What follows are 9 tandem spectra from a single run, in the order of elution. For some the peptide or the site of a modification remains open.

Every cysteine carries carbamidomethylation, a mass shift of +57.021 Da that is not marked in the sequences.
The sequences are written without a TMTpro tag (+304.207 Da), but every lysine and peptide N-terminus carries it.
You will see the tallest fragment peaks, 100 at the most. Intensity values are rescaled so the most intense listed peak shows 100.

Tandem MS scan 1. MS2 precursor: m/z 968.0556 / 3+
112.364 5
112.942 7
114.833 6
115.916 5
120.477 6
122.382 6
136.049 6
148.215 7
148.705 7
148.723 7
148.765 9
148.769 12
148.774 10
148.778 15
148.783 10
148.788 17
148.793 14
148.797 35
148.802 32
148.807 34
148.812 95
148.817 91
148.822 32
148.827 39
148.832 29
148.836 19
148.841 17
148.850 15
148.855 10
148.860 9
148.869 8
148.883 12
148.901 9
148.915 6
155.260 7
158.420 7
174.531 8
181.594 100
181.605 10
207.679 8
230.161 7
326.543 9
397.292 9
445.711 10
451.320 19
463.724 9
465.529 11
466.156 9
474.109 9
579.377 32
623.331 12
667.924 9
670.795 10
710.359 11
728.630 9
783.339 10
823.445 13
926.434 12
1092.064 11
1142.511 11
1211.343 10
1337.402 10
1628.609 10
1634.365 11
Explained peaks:
451.32: y1
579.38: y3
823.45: y5
623.33: b4
710.36: b5
926.43: b7
1142.51: b9
Possible peptides:
1. SSSGSTDSEES(+79.97)TDS(+79.97)EEEDGAK (confidence 0.45)
2. SSSGSTDSEES(+79.97)T(+79.97)DSEEEDGAK (confidence 0.25)
3. SSSGSTDSEEST(+79.97)DS(+79.97)EEEDGAK (confidence 0.10)
4. anything else (confidence 0.20)
Same sequence; the site is what is uncertain.
Observed mass: 2901.145 Da

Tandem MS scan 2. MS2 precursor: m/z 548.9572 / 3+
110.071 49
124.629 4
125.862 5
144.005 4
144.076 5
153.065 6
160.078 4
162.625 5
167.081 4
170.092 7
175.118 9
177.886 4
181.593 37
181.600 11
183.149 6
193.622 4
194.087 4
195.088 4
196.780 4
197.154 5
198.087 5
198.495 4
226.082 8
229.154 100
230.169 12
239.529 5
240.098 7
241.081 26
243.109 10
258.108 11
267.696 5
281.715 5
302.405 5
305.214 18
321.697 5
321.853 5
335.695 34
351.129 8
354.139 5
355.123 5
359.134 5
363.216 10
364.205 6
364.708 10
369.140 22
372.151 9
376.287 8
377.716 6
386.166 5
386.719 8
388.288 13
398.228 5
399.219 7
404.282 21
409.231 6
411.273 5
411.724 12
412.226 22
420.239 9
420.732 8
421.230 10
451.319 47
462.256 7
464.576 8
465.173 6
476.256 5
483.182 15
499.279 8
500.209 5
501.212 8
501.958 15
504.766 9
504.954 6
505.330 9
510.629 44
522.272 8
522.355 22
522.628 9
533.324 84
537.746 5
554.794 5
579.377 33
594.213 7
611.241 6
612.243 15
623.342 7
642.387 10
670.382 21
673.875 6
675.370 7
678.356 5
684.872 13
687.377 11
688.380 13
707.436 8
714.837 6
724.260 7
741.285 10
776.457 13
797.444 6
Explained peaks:
451.32: y1
522.36: y2
579.38: y3
707.44: y4
404.28: b1
533.32: b2
670.38: b3
335.70: b3^2
776.46: y5-H3PO4
420.73: b5-H3PO4^2
376.29: a1
505.33: a2
642.39: a3
110.07: H immonium
305.21: cleaved tag
Possible peptides:
1. VEHTS(+79.97)QGAK (confidence 0.90)
2. VEHT(+79.97)SQGAK (confidence 0.05)
Same sequence; the site is what is uncertain.
Mods: phosphorylation on S5
Observed mass: 1643.850 Da

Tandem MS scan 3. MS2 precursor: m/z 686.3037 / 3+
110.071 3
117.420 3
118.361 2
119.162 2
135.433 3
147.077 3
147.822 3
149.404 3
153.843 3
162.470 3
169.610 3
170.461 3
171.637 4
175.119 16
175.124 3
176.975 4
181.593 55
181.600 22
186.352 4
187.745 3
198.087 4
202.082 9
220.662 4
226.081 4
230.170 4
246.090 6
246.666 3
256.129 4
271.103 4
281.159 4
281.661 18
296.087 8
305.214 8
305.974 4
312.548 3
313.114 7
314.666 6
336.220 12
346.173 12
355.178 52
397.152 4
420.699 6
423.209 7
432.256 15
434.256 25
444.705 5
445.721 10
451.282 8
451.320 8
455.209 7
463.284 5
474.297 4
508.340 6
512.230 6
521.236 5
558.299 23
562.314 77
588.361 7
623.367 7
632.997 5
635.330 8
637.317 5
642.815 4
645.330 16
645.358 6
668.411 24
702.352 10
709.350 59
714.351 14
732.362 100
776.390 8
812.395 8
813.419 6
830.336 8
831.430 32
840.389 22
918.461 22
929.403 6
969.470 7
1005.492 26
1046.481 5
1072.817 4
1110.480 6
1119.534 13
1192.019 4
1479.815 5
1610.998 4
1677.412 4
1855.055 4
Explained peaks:
175.12: y1
432.26: y4
830.34: y8
929.40: y9
434.26: b1
562.31: b2
709.35: b3
840.39: b4
558.30: y6-H3PO4
645.33: y7-H3PO4
732.36: y8-H3PO4
831.43: y9-H3PO4
918.46: y10-H3PO4
1005.49: y11-H3PO4
1119.53: y12-H3PO4
776.39: b4-CH4SO
1110.48: b7-H2O
812.40: a4
202.08: internal-NS
246.09: internal-MN
305.21: cleaved tag
Possible peptides:
1. EQM(+15.99)MNSSVSSGS(+79.97)GSLR (confidence 0.90)
Mods: oxidation on M3 and phosphorylation on S12
Observed mass: 2055.889 Da

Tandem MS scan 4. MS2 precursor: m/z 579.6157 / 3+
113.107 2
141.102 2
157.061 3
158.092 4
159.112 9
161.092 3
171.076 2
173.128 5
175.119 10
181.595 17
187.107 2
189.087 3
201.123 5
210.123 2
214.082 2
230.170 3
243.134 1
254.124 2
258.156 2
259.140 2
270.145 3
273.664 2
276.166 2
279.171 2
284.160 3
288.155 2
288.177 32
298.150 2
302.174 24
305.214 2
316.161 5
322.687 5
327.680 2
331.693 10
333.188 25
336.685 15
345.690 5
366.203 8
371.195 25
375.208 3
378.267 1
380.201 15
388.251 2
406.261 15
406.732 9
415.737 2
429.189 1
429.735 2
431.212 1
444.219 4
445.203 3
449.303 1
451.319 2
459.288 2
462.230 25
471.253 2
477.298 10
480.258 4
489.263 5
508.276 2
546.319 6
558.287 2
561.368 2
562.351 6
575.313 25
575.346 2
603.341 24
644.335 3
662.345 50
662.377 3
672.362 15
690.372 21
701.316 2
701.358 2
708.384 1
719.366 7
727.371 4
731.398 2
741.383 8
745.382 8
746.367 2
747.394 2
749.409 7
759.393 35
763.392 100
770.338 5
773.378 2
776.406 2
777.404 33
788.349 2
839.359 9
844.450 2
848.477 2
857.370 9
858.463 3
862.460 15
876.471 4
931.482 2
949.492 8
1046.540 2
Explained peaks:
175.12: y1
276.17: y2
333.19: y3
462.23: y4
575.31: y5
662.35: y6
763.39: y7
862.46: y8
949.49: y9
406.26: b1
477.30: b2
701.32: b4
788.35: b5
158.09: y1-NH3
258.16: y2-H2O
259.14: y2-NH3
316.16: y3-NH3
444.22: y4-H2O
445.20: y4-NH3
558.29: y5-NH3
644.34: y6-H2O
745.38: y7-H2O
746.37: y7-NH3
844.45: y8-H2O
931.48: y9-H2O
459.29: b2-H2O
546.32: b3-H3PO4
603.34: b4-H3PO4
690.37: b5-H3PO4
770.34: b5-H2O
777.40: b6-H3PO4
857.37: b6-H2O
876.47: b7-H3PO4
378.27: a1
449.30: a2
159.11: internal-SV-CO
161.09: internal-TS-CO
171.08: internal-TS-H2O
173.13: internal-VT-CO
187.11: internal-SV
189.09: internal-TS
201.12: internal-VT
243.13: internal-LE
270.15: internal-SVT-H2O
288.16: internal-SVT
431.21: internal-TSLE
305.21: cleaved tag
Possible peptides:
1. TAS(+79.97)GSSVTSLEGTR (confidence 0.99)
Mods: phosphorylation on S3
Observed mass: 1735.825 Da

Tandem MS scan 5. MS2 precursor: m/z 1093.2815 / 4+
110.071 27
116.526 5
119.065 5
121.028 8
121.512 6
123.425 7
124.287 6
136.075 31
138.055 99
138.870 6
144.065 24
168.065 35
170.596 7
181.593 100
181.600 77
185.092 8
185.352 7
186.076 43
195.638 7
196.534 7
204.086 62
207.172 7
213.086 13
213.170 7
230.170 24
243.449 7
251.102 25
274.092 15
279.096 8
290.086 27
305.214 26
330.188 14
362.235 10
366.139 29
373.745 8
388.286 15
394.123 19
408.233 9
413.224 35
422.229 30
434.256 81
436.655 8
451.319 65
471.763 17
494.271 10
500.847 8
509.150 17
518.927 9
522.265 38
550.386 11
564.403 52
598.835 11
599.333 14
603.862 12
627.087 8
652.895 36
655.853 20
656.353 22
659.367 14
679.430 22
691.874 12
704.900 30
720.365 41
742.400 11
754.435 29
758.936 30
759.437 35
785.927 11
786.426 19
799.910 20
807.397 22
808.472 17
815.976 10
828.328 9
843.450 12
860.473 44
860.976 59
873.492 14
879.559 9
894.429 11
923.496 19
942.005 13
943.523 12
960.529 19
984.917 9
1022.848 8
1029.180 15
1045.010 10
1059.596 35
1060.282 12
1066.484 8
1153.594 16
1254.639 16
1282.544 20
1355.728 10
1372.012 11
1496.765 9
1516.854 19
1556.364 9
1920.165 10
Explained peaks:
451.32: y1
564.40: y2
679.43: y3
808.47: y4
923.50: y5
1153.59: y7
1254.64: y8
434.26: b1
659.37: b3
960.53: b6
1059.60: b7
598.84: b8^2
655.85: b9^2
742.40: b4-H2O
843.45: b5-H2O
110.07: H immonium
305.21: cleaved tag
599.33: b8^2 iso1
656.35: b9^2 iso1
Possible peptides:
1. EPQTTVVHNATDGIKGS(+79.97)TESCNTTTEDEDLK (confidence 0.25)
2. EPQTTVVHNATDGIKGSTES(+79.97)CNTTTEDEDLK (confidence 0.20)
3. EPQTTVVHNAT(+79.97)DGIKGSTESCNTTTEDEDLK (confidence 0.20)
4. EPQTTVVHNATDGIKGST(+79.97)ESCNTTTEDEDLK (confidence 0.10)
5. anything else (confidence 0.25)
Same sequence; the site is what is uncertain.
Observed mass: 4369.097 Da

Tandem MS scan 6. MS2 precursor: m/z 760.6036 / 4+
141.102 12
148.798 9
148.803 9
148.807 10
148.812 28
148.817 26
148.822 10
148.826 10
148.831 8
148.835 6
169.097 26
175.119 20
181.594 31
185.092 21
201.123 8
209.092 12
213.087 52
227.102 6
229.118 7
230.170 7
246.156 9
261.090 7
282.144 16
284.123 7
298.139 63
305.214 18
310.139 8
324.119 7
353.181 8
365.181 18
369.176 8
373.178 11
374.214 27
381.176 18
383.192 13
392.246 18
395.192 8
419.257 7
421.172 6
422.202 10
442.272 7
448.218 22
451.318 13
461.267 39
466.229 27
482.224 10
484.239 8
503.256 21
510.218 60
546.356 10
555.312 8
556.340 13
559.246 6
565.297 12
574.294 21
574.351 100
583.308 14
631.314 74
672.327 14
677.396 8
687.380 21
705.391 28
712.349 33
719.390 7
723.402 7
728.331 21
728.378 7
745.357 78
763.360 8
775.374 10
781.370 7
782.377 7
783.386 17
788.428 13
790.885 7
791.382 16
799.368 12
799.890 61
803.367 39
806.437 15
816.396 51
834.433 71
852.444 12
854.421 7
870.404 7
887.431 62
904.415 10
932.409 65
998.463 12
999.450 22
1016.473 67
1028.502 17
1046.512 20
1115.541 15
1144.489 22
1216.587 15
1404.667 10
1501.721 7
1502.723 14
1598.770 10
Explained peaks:
175.12: y1
246.16: y2
374.21: y3
503.26: y4
574.29: y5
631.31: y6
745.36: y7
373.18: y7^2
816.40: y8
887.43: y9
1016.47: y10
1115.54: y11
1216.59: y12
1404.67: y14
1501.72: y15
1598.77: y16
799.89: y16^2
392.25: b1
559.25: b2
672.33: b3
803.37: b4
932.41: b5
1144.49: b7
728.33: y7-NH3
799.37: y8-NH3
870.40: y9-NH3
998.46: y10-H2O
999.45: y10-NH3
790.89: y16-H2O^2
791.38: y16-NH3^2
461.27: b2-H3PO4
574.35: b3-H3PO4
705.39: b4-H3PO4
834.43: b5-H3PO4
1046.51: b7-H3PO4
775.37: a4
904.42: a5
141.10: internal-PA-CO
169.10: internal-PA
185.09: internal-PS
201.12: internal-TV
209.09: internal-EP-H2O
213.09: internal-PD
227.10: internal-EP
229.12: internal-VE
261.09: internal-ME
282.14: internal-PPS
284.12: internal-DPA
298.14: internal-PAE
310.14: internal-PDP
381.18: internal-PDPA
383.19: internal-PPST
395.19: internal-PAEP
484.24: internal-PPSTT
510.22: internal-PDPAE
583.31: internal-PPSTTV
305.21: cleaved tag
Possible peptides:
1. SS(+79.97)LMEPDPAEPPSTTVEAANGAEQAR (confidence 0.95)
Mods: phosphorylation on S2
Observed mass: 3038.385 Da

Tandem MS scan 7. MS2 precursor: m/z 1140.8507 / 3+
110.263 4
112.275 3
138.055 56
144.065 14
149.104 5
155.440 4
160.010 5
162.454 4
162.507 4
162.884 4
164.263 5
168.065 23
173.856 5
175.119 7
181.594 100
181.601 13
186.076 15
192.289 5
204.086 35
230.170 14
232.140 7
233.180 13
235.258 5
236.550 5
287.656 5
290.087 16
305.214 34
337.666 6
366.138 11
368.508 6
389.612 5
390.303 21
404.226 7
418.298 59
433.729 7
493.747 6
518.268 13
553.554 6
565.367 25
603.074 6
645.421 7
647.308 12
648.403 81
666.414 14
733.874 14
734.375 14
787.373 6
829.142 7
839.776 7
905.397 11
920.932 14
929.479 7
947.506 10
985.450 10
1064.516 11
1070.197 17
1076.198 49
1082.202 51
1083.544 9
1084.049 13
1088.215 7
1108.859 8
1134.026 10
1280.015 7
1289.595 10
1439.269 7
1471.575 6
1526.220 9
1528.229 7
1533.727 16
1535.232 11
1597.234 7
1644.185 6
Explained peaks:
175.12: y1
232.14: y2
404.23: y4
518.27: y5
647.31: y6
905.40: y8
733.87: y10^2
418.30: b1
565.37: b2
666.41: b3
648.40: b3-H2O
390.30: a1
305.21: cleaved tag
734.38: y10^2 iso1
Possible peptides:
1. LFTPT(+79.97)NS(+79.97)QVEEEDKEEEENATGR (confidence 0.65)
2. LFT(+79.97)PTNS(+79.97)QVEEEDKEEEENATGR (confidence 0.20)
3. LFT(+79.97)PT(+79.97)NSQVEEEDKEEEENATGR (confidence 0.05)
Same sequence; the site is what is uncertain.
Observed mass: 3419.530 Da

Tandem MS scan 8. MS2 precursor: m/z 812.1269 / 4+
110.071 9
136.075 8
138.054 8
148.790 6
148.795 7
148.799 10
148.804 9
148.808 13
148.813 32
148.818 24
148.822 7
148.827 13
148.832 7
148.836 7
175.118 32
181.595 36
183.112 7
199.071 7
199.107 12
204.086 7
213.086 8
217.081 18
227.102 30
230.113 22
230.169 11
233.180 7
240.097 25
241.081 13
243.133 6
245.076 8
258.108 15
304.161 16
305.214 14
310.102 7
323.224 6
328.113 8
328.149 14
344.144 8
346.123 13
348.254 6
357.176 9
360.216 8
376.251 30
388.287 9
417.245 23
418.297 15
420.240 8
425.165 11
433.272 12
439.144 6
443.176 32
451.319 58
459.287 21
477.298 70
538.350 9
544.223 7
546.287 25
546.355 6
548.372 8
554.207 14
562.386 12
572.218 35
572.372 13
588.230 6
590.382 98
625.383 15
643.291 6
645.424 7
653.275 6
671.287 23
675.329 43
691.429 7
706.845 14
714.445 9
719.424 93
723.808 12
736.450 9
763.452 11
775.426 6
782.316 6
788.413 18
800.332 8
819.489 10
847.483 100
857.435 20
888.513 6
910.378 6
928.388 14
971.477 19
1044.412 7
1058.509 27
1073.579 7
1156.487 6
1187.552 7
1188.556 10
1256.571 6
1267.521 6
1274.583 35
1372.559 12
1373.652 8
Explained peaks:
175.12: y1
304.16: y2
417.25: y3
546.29: y4
675.33: y5
788.41: y6
1156.49: y9
1372.56: y11
376.25: b1
477.30: b2
590.38: b3
719.42: b4
847.48: b5
1073.58: b7
857.44: y7-H3PO4
971.48: y8-H3PO4
1058.51: y9-H3PO4
1187.55: y10-H3PO4
1267.52: y10-H2O
1274.58: y11-H3PO4
1373.65: y12-H3PO4
459.29: b2-H2O
572.37: b3-H2O
348.25: a1
562.39: a3
691.43: a4
819.49: a5
199.07: internal-TD-H2O
199.11: internal-PE-CO
217.08: internal-TD
227.10: internal-PE
230.11: internal-EQ-CO
240.10: internal-EQ-H2O
243.13: internal-LE
245.08: internal-DE
258.11: internal-EQ
328.11: internal-ETD-H2O
328.15: internal-PET
344.14: internal-DEV
346.12: internal-ETD
357.18: internal-VEQ
443.18: internal-PETD
572.22: internal-PETDE
671.29: internal-PETDEV
305.21: cleaved tag
1188.56: y10-H3PO4 iso1
Possible peptides:
1. ATLEQPETDEVEQVSESNS(+79.97)IEELER (confidence 0.99)
Mods: phosphorylation on S19
Observed mass: 3244.478 Da

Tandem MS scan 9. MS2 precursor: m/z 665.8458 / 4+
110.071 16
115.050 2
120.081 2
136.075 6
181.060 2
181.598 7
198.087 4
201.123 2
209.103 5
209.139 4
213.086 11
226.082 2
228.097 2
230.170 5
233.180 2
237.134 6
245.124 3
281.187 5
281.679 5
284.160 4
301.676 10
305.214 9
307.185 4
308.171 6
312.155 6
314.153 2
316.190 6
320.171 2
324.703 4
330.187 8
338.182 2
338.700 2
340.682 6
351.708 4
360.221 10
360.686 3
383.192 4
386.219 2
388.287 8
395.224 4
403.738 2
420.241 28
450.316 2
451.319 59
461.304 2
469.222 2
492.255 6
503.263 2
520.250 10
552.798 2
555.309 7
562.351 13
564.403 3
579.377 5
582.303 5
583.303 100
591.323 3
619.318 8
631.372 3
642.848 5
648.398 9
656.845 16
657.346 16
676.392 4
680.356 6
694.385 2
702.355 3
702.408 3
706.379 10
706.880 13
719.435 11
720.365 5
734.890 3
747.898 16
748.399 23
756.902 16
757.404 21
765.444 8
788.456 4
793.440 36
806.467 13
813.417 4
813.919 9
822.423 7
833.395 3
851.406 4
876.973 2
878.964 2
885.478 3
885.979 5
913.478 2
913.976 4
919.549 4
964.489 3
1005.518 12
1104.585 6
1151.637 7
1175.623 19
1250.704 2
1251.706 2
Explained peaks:
451.32: y1
579.38: y2
420.24: b1
583.30: b2
680.36: b3
793.44: b4
1005.52: b6
1104.59: b7
1175.62: b8
656.85: b9^2
706.38: b10^2
756.90: b11^2
822.42: b12^2
878.96: b13^2
562.35: y2-NH3
281.68: y2-NH3^2
648.40: y3-H3PO4
324.70: y3-H3PO4^2
719.44: y4-H3PO4
360.22: y4-H3PO4^2
806.47: y5-H3PO4
403.74: y5-H3PO4^2
919.55: y6-H3PO4
1151.64: y8-H3PO4
1250.70: y9-H3PO4
694.39: y10-H3PO4^2
885.48: y14-H3PO4^2
747.90: b11-H2O^2
813.42: b12-H2O^2
913.48: b14-H2O^2
555.31: a2
765.44: a4
201.12: internal-VT
209.10: internal-AH
209.14: internal-HV-CO
213.09: internal-PD
237.13: internal-HV
308.17: internal-VAH
312.16: internal-PDV
320.17: internal-HVT-H2O
338.18: internal-HVT
383.19: internal-PDVA
469.22: internal-HVTM
520.25: internal-PDVAH
619.32: internal-PDVAHV
110.07: H immonium
136.08: Y immonium
305.21: cleaved tag
657.35: b9^2 iso1
706.88: b10^2 iso1
748.40: b11-H2O^2 iso1
757.40: b11^2 iso1
885.98: y14-H3PO4^2 iso1
1251.71: y9-H3PO4 iso1
Possible peptides:
1. DYPLPDVAHVTMLSAS(+79.97)QK (confidence 0.99)
Mods: phosphorylation on S16
Observed mass: 2659.354 Da

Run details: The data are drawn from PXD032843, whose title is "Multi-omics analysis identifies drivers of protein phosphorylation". Sample organism: Mus musculus. The study asks which genetic factors drive protein phosphorylation across genetically diverse mice. Heart, kidney and liver from one male and one female mouse of each of 58 Collaborative Cross strains were profiled for proteins, phosphopeptides and transcripts. Phosphorylation QTL were mapped and mediation analysis identified kinases and other regulators. Each run is a TMT multiplex of many mice. Recorded for this sample: strain: Collaborative Cross strains (mixed in multiplex); material: heart; treatment: fasted 6 hours; extract: Fe-NTA phosphopeptide enrichment; multiplexed samples: male and female mice of 58 Collaborative Cross strains plus pooled reference. The protein sample was treated with trypsin for digestion. Fragmentation used: HCD.